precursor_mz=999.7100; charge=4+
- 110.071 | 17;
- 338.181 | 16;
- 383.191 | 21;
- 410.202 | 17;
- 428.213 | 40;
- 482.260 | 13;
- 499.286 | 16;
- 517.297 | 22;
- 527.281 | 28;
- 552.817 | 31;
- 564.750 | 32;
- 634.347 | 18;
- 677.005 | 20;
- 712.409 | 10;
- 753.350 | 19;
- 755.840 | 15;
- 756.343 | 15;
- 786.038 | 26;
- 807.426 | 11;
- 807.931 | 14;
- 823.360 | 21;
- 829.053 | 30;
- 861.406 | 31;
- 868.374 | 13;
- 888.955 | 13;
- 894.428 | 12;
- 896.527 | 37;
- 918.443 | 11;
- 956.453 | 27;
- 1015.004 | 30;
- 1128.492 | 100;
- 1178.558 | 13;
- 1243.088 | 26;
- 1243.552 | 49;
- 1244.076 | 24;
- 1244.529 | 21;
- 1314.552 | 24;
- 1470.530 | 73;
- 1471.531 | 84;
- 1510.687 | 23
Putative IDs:
1. RITAAQALAHAYFAQYHDPDDEPVADPYDQSFESR via the M+1 peak (confidence 90%)
Modifications: none | Organism: Homo sapiens | Observed mass: 3994.811 Da (M+1 peak)
Annotated peaks: 753.350 -> y6 | 868.374 -> y7 | 1128.492 -> y9 | 564.750 -> y9 2+ | 1314.552 -> y11 | 1510.687 -> y13 | 755.840 -> y13 2+ | 712.409 -> b7 | 896.527 -> b9 | 517.297 -> b10 2+ | 552.817 -> b11 2+ | 634.347 -> b12 2+ | 807.426 -> b15 2+ | 888.955 -> b16 2+ | 1015.004 -> b18 2+ | 677.005 -> b18 3+ | 1178.558 -> b21 2+ | 786.038 -> b21 3+ | 1243.088 -> b22 2+ | 829.053 -> b22 3+ | 861.406 -> b23 3+ | 894.428 -> b24 3+ | 956.453 -> b26 3+ | 383.191 -> int. PVAD | 110.071 -> immonium H | 756.343 -> y13 2+ isotope | 807.931 -> b15 2+ isotope

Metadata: The specimen is from Homo sapiens. Proteins were proteolysed with trypsin. Precursors were fragmented using HCD.